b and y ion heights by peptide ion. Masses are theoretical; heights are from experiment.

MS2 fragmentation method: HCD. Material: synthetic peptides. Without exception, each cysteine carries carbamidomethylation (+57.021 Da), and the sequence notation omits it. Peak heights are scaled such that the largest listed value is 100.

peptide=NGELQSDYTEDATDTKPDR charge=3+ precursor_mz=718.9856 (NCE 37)
mz: 172.072, int: 66 "b2"
mz: 175.119, int: 44 "y1"
mz: 290.146, int: 4 "y2"
mz: 301.114, int: 100 "b3"
mz: 308.674, int: 2 "y5++"
mz: 387.199, int: 85 "y3"
mz: 414.198, int: 8 "b4"
mz: 416.712, int: 4 "y7++"
mz: 452.230, int: 7 "y8++"
mz: 509.744, int: 7 "y9++"
mz: 515.294, int: 21 "y4"
mz: 574.265, int: 7 "y10++"
mz: 616.341, int: 63 "y5"
mz: 624.789, int: 16 "y11++"
mz: 706.320, int: 11 "y12++"
mz: 731.368, int: 28 "y6"
mz: 763.834, int: 3 "y13++"
mz: 807.350, int: 11 "y14++"
mz: 832.416, int: 35 "y7"
mz: 871.379, int: 2 "y15++"
mz: 903.453, int: 43 "y8"
mz: 927.921, int: 2 "y16++"
mz: 1018.480, int: 42 "y9"
mz: 1147.523, int: 32 "y10"
mz: 1248.570, int: 30 "y11"
mz: 1411.634, int: 6 "y12"
mz: 1526.661, int: 5 "y13"
mz: 1613.693, int: 9 "y14"

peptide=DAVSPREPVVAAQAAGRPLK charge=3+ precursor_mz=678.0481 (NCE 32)
mz: 147.113, int: 8 "y1"
mz: 187.071, int: 20 "b2"
mz: 260.197, int: 1 "y2"
mz: 286.140, int: 21 "b3"
mz: 321.208, int: 4 "y6++"
mz: 356.727, int: 9 "y7++"
mz: 357.250, int: 6 "y3"
mz: 373.172, int: 11 "b4"
mz: 378.188, int: 2 "b7++"
mz: 420.756, int: 8 "y8++"
mz: 426.714, int: 7 "b8++"
mz: 456.275, int: 16 "y9++"
mz: 476.248, int: 20 "b9++"
mz: 491.793, int: 12 "y10++"
mz: 525.783, int: 26 "b10++"
mz: 541.327, int: 5 "y11++"
mz: 561.301, int: 29 "b11++"
mz: 570.372, int: 35 "y5"
mz: 596.820, int: 11 "b12++"
mz: 626.326, int: 3 "b6"
mz: 641.409, int: 67 "y6"
mz: 660.849, int: 3 "b13++"
mz: 696.367, int: 9 "b14++"
mz: 712.446, int: 100 "y7"
mz: 755.368, int: 11 "b7"
mz: 830.486, int: 12 "y16++"
mz: 838.447, int: 11 "b17++"
mz: 840.505, int: 59 "y8"
mz: 874.002, int: 27 "y17++"
mz: 911.542, int: 39 "y9"
mz: 923.536, int: 13 "y18++"
mz: 943.516, int: 10 "b19++"
mz: 951.489, int: 77 "b9"
mz: 982.579, int: 31 "y10"
mz: 1050.558, int: 47 "b10"
mz: 1081.648, int: 6 "y11"
mz: 1121.595, int: 28 "b11"
mz: 1192.632, int: 30 "b12"
mz: 1320.691, int: 3 "b13"

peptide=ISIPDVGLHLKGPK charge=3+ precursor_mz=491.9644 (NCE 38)
mz: 147.113, int: 19 "y1"
mz: 201.123, int: 32 "b2"
mz: 244.166, int: 19 "y2"
mz: 301.187, int: 37 "y3"
mz: 340.216, int: 8 "y6++"
mz: 396.758, int: 2 "y7++"
mz: 425.269, int: 14 "y8++"
mz: 429.282, int: 24 "y4"
mz: 474.803, int: 55 "y9++"
mz: 523.306, int: 2 "b10++"
mz: 532.317, int: 21 "y10++"
mz: 542.366, int: 26 "y5"
mz: 580.843, int: 100 "y11++"
mz: 637.385, int: 1 "y12++"
mz: 679.425, int: 41 "y6"
mz: 792.509, int: 10 "y7"
mz: 849.531, int: 52 "y8"
mz: 948.599, int: 25 "y9"
mz: 1045.604, int: 1 "b10"
mz: 1063.626, int: 28 "y10"
mz: 1160.679, int: 21 "y11"

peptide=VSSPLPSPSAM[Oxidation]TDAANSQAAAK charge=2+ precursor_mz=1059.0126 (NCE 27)
mz: 147.113, int: 2 "y1"
mz: 218.150, int: 3 "y2"
mz: 274.140, int: 1 "b3"
mz: 289.187, int: 4 "y3"
mz: 360.224, int: 5 "y4"
mz: 371.193, int: 5 "b4"
mz: 484.277, int: 13 "b5"
mz: 488.283, int: 2 "y5"
mz: 575.315, int: 4 "y6"
mz: 581.329, int: 1 "b6"
mz: 668.361, int: 7 "b7"
mz: 689.358, int: 5 "y7"
mz: 725.336, int: 21 "y15++"
mz: 760.395, int: 4 "y8"
mz: 768.852, int: 2 "y16++"
mz: 817.378, int: 100 "y17++"
mz: 831.432, int: 6 "y9"
mz: 873.920, int: 2 "y18++"
mz: 922.446, int: 43 "y19++"
mz: 946.459, int: 3 "y10"
mz: 965.962, int: 22 "y20++"
mz: 1009.478, int: 2 "y21++"
mz: 1047.506, int: 5 "y11"
mz: 1070.519, int: 1 "b11"
mz: 1194.542, int: 4 "y12"
mz: 1265.579, int: 4 "y13"
mz: 1352.611, int: 2 "y14"
mz: 1357.630, int: 1 "b14"
mz: 1449.664, int: 20 "y15"
mz: 1536.696, int: 4 "y16"
mz: 1633.749, int: 26 "y17"

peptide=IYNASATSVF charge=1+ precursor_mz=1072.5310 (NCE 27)
mz: 166.086, int: 3 "y1"
mz: 265.155, int: 15 "y2"
mz: 277.155, int: 36 "b2"
mz: 352.187, int: 4 "y3"
mz: 391.198, int: 100 "b3"
mz: 453.234, int: 8 "y4"
mz: 462.235, int: 87 "b4"
mz: 524.271, int: 4 "y5"
mz: 549.267, int: 54 "b5"
mz: 611.304, int: 6 "y6"
mz: 620.304, int: 87 "b6"
mz: 682.341, int: 11 "y7"
mz: 721.352, int: 58 "b7"
mz: 796.384, int: 6 "y8"
mz: 808.384, int: 36 "b8"
mz: 907.452, int: 28 "b9"

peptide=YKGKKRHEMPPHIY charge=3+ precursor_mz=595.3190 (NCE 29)
mz: 182.081, int: 9 "y1"
mz: 292.166, int: 7 "b2"
mz: 295.165, int: 18 "y2"
mz: 381.243, int: 1 "b6++"
mz: 432.224, int: 1 "y3"
mz: 512.239, int: 2 "y8++"
mz: 514.293, int: 4 "b8++"
mz: 529.277, int: 2 "y4"
mz: 579.814, int: 6 "b9++"
mz: 590.290, int: 3 "y9++"
mz: 626.330, int: 9 "y5"
mz: 628.340, int: 5 "b10++"
mz: 654.338, int: 3 "y10++"
mz: 676.866, int: 13 "b11++"
mz: 718.385, int: 2 "y11++"
mz: 745.396, int: 100 "b12++"
mz: 746.896, int: 45 "y12++"
mz: 757.370, int: 3 "y6"
mz: 810.943, int: 4 "y13++"
mz: 1158.620, int: 1 "b9"

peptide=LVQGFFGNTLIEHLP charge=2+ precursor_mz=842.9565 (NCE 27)
mz: 116.071, int: 14 "y1"
mz: 213.160, int: 63 "b2"
mz: 229.155, int: 18 "y2"
mz: 341.218, int: 70 "b3"
mz: 366.214, int: 25 "y3"
mz: 398.240, int: 36 "b4"
mz: 495.256, int: 37 "y4"
mz: 545.308, int: 40 "b5"
mz: 570.806, int: 5 "y10++"
mz: 608.340, int: 29 "y5"
mz: 644.340, int: 3 "y11++"
mz: 692.377, int: 17 "b6"
mz: 721.424, int: 14 "y6"
mz: 728.883, int: 38 "b13++"
mz: 736.880, int: 100 "y13++"
mz: 785.425, int: 23 "b14++"
mz: 786.414, int: 15 "y14++"
mz: 822.472, int: 14 "y7"
mz: 863.441, int: 3 "b8"
mz: 936.515, int: 18 "y8"
mz: 964.489, int: 5 "b9"
mz: 993.536, int: 80 "y9"
mz: 1077.573, int: 9 "b10"
mz: 1140.605, int: 94 "y10"
mz: 1190.657, int: 5 "b11"
mz: 1287.673, int: 25 "y11"
mz: 1319.699, int: 4 "b12"
mz: 1344.695, int: 86 "y12"
mz: 1472.753, int: 14 "y13"
mz: 1569.842, int: 3 "b14"

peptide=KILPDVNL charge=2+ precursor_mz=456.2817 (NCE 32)
mz: 132.102, int: 39 "y1"
mz: 242.186, int: 10 "b2"
mz: 246.145, int: 23 "y2"
mz: 345.213, int: 3 "y3"
mz: 355.270, int: 62 "b3"
mz: 452.323, int: 3 "b4"
mz: 557.293, int: 17 "y5"
mz: 567.350, int: 100 "b5"
mz: 666.419, int: 33 "b6"
mz: 670.377, int: 3 "y6"
mz: 780.461, int: 18 "b7"